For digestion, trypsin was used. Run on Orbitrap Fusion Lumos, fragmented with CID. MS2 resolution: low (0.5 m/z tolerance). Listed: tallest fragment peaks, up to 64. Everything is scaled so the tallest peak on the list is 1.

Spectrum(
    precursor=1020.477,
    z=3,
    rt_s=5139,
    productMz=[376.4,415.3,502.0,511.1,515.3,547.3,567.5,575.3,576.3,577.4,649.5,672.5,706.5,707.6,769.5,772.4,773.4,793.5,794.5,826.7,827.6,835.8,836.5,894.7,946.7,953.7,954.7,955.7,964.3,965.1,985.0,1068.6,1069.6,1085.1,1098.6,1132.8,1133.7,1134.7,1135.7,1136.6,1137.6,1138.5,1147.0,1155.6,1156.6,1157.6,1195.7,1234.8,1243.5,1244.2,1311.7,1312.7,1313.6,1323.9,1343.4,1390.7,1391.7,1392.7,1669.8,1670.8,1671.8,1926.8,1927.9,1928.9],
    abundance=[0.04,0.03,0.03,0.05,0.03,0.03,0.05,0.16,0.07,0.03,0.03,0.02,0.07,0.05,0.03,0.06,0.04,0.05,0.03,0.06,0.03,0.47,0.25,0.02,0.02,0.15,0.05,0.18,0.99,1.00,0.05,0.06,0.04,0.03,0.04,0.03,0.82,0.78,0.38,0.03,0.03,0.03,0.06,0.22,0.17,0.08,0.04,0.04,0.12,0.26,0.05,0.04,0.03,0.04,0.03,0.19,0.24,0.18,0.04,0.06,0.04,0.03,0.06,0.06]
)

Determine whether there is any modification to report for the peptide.
Modified: yes (a TMT 6/10/11-plex tag on the N-terminus, carbamidomethylation on C3, carbamidomethylation on C11, carbamidomethylation on C13, carbamidomethylation on C19 and a TMT 6/10/11-plex tag on K25).

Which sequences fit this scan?
[TMT6plex]-GQC[Carbamidomethyl]PPPPGLPC[Carbamidomethyl]PC[Carbamidomethyl]TGVSDC[Carbamidomethyl]SGGTDK[TMT6plex], probability 0.99

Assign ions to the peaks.
- y1, 376.4
- b2, 415.3
- a3, 547.3
- b3, 575.3
- b3+i, 576.3
- y4, 649.5
- b4, 672.5
- y5, 706.5
- b5, 769.5
- y6, 793.5
- y6+i, 794.5
- y14^2, 835.8
- y16-NH3^2, 955.7
- y16^2, 964.3
- y8, 1068.6
- y8+i, 1069.6
- b9, 1133.7
- y9, 1155.6
- y9+i, 1156.6
- y22^2, 1243.5
- y11, 1311.7
- y11+i, 1312.7
- b11, 1390.7
- y14, 1669.8
- y16, 1926.8

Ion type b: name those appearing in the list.
b2, b3, b4, b5, b9 and b11.

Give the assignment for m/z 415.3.
m/z 415.3 is identified as b2, representing the first 2 residues (GQ), charge 1+.

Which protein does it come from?
CD320 antigen (CD320, Q9NPF0), residues 98 to 122.